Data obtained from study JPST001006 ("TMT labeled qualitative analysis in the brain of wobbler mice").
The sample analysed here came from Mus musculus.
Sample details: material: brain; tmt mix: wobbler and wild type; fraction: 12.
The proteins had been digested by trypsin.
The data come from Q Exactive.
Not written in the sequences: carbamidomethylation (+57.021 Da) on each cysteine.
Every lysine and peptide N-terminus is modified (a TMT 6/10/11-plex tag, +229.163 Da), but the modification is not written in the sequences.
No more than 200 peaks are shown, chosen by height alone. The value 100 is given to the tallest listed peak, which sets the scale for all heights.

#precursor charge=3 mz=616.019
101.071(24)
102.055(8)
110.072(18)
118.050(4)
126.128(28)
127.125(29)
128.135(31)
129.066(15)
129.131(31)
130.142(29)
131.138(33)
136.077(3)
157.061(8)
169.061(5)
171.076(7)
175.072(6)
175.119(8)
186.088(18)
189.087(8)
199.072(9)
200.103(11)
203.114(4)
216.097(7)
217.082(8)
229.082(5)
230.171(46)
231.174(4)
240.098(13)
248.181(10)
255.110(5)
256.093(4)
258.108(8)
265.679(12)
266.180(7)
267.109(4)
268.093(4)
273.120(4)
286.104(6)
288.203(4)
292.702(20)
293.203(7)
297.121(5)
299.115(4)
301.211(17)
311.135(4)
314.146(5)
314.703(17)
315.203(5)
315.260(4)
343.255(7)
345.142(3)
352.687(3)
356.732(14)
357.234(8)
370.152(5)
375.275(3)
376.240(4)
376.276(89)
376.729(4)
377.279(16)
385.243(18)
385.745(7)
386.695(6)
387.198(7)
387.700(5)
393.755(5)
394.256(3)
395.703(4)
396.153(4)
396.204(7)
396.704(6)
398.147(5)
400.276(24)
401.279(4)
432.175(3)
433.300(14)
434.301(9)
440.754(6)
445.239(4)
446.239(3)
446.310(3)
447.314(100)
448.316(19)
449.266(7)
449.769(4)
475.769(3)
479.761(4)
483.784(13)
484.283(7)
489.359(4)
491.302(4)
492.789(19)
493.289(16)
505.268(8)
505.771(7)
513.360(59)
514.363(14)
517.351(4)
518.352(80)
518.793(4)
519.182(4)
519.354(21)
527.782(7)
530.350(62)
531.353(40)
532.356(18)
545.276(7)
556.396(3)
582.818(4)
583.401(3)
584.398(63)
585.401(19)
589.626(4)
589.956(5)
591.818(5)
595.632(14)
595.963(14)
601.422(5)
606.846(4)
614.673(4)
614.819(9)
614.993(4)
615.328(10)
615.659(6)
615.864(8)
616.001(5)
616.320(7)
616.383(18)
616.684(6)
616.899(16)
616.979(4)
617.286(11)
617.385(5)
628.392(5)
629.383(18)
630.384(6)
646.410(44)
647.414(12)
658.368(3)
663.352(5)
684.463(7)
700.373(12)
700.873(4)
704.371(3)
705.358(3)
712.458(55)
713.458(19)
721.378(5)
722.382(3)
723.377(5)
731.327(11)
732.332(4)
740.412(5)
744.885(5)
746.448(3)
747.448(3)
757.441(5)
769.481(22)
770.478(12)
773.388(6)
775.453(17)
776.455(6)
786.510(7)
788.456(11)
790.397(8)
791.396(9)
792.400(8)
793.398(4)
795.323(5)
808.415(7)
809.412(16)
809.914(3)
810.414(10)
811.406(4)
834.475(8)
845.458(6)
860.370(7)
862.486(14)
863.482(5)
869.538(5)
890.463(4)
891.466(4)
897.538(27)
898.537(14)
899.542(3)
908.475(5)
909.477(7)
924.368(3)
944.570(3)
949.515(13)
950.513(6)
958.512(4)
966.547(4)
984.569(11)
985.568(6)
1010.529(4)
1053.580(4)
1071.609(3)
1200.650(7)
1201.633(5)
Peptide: AVLAQGQSSEQAAK
Certainty: 99%
Molecular formula: C73[13C]8H138N20[15N]2O26; Monoisotopic mass: 1845.0362 Da; Share of listed intensity explained: 55%; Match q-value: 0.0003; Protein's organism: Mus musculus
Peaks accounted for:
imm. Q	101.071
imm. E	102.055
tag reporter	126.128
tag reporter	127.125
tag reporter	128.135
tag reporter	129.131
tag reporter	130.142
tag reporter	131.138
int(SS-H2O)	157.061
int(SS)	175.072
int(QG)	186.088
int(SE-CO)	189.087
int(SE-H2O)	199.072
int(AQ)	200.103
int(QS)	216.097
int(SE)	217.082
whole tag	230.171
whole tag 13C	231.174
int(EQ-H2O)	240.098
int(GQS-H2O)	255.110
int(EQ)	258.108
int(GQS)	273.120
b1+	301.211
int(QGQ)	314.146
int(SEQ)	345.142
y1+	376.276
y1+ 13C	377.279
b2+	400.276
b2+ 13C	401.279
int(QSSE)	432.175
y11+++	445.239
y2+	447.314
y2+ 13C	448.316
b3+	513.360
b3+ 13C	514.363
y3+	518.352
y3+ 13C	519.354
b4+	584.398
b4+ 13C	585.401
y4-NH3+	629.383
y4-NH3+ 13C	630.384
y4+	646.410
y4+ 13C	647.414
a5+	684.463
b5+	712.458
b5+ 13C	713.458
y5-H2O+	757.441
b6+	769.481
b6+ 13C	770.478
y5+	775.453
y5+ 13C	776.455
y6-NH3+	845.458
y6+	862.486
a7+	869.538
b7+	897.538
b7+ 13C	898.537
b7+ 13C2	899.542
y7+	949.515
y7+ 13C	950.513
b8+	984.569
b8+ 13C	985.568
b9+	1071.609
b10+	1200.650